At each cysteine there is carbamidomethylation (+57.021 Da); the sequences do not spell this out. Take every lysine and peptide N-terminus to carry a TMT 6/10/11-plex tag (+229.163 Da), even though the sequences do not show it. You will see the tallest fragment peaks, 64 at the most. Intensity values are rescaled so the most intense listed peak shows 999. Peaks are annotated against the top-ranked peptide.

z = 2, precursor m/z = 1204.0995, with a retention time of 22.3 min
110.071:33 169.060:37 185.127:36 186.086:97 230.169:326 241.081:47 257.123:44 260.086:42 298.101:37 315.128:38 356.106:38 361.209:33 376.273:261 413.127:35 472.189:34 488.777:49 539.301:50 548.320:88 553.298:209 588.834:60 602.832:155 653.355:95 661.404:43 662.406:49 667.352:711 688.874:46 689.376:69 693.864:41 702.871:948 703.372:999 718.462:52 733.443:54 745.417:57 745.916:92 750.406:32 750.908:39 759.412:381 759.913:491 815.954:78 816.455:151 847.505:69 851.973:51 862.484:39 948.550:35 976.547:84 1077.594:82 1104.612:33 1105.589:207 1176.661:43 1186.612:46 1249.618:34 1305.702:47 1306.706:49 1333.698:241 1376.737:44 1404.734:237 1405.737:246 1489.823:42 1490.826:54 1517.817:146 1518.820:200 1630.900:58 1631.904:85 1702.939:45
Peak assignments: 361.209 (b1+ +M), 718.462 (b2+ +K), 847.505 (b3+ +E), 976.547 (b4+ +E), 1105.589 (b5+ +E), 1333.698 (b7+ +VE), 1404.734 (b8+ +A), 1517.817 (b9+ +L), 759.412 (b9++), 1630.900 (b10+ +L), 815.954 (b10++), 260.086 (y3-NH3+), 750.406 (b9-H2O++), 948.550 (a4+), 1077.594 (a5+), 1305.702 (a7+), 1376.737 (a8+), 1489.823 (a9+), 257.123 (int. AGQ), 315.128 (int. GQE), 230.169 (tag ion), 750.908 (b9-H2O++ iso1), 759.913 (b9++ iso1), 816.455 (b10++ iso1), 1306.706 (a7+ iso1), 1405.737 (b8+ iso1), 1490.826 (a9+ iso1), 1518.820 (b9+ iso1), 1631.904 (b10+ iso1)
Proposed sequence: MKEEEVEALLAGQEDSNG
Estimated probability: 99%
Could also be: none found
Modifications: only the fixed ones; Mass error: -6.0 ppm; Bond coverage: 9 of 17; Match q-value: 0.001; Observed mass: 2406.184 Da

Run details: The proteins underwent trypsin digestion. These are HCD spectra.